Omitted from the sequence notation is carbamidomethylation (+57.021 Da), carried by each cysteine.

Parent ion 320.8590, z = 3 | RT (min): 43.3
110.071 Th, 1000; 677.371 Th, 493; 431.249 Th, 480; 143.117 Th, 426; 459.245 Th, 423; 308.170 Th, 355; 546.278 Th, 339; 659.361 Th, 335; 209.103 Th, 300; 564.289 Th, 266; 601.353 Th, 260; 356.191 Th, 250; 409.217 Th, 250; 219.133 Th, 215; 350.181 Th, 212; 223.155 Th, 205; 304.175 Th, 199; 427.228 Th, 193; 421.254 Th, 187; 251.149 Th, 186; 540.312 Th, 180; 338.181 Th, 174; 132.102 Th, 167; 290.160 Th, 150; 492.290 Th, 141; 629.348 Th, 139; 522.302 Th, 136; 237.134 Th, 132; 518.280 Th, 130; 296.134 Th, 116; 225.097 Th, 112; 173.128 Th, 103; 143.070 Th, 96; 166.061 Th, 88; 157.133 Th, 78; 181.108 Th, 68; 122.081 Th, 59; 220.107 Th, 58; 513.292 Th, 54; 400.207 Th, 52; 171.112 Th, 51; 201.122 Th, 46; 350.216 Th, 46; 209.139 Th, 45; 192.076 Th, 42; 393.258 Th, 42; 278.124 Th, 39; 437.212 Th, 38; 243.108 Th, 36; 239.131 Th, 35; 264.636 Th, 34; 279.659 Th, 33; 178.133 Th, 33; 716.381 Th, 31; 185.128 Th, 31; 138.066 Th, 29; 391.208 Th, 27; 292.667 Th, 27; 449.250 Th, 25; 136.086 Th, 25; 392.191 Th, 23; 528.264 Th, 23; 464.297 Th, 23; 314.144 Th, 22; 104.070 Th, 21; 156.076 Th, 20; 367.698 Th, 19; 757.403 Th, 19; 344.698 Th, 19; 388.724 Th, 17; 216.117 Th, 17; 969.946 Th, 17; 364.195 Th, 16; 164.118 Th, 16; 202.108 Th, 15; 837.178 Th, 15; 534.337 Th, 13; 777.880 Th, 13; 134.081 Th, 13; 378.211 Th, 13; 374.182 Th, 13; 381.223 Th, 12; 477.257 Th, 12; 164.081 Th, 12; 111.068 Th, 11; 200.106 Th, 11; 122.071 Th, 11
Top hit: LAVHIAHSL
Confidence: very high, 99%
Other candidates: nothing close
Modifications: none
Chemical formula: C44H73N13O11
Monoisotopic mass: 959.5553 Da
Explained intensity: 48%
Cleavages seen: 7 of 8
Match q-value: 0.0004
Measured neutral mass: 959.555 Da
Residues the ladder does not order: L1-A2
Assigned peaks: 132.102 y1 +L, 219.133 y2 +S, 356.191 y3 +H, 427.228 y4 +A, 540.312 y5 +I, 677.371 y6 +H, 388.724 y7++ +V, 185.128 b2 +LA, 421.254 b4 +VH, 534.337 b5 +I, 201.122 y2-H2O, 338.181 y3-H2O, 409.217 y4-H2O, 522.302 y5-H2O, 659.361 y6-H2O, 157.133 a2, 393.258 a4, 278.124 AHS-H2O internal, 296.134 AHS internal, 308.170 AVH internal, 350.216 VHI internal, 459.245 HIAH internal, 110.071 immonium H

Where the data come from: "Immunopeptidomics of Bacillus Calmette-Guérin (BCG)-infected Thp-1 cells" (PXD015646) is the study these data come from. The sample: organism: Homo sapiens infected with Mycobacterium bovis BCG; strain: THP-1; material: macrophage-like cells (PMA-differentiated); treatment: infection with BCG-GFP; extract: HLA class I-bound peptides (W6/32 immunoprecipitation); fraction: pooled odd HPLC fractions. The peptides went into the measurement without being digested by a protease. Data acquired on Orbitrap Fusion Lumos.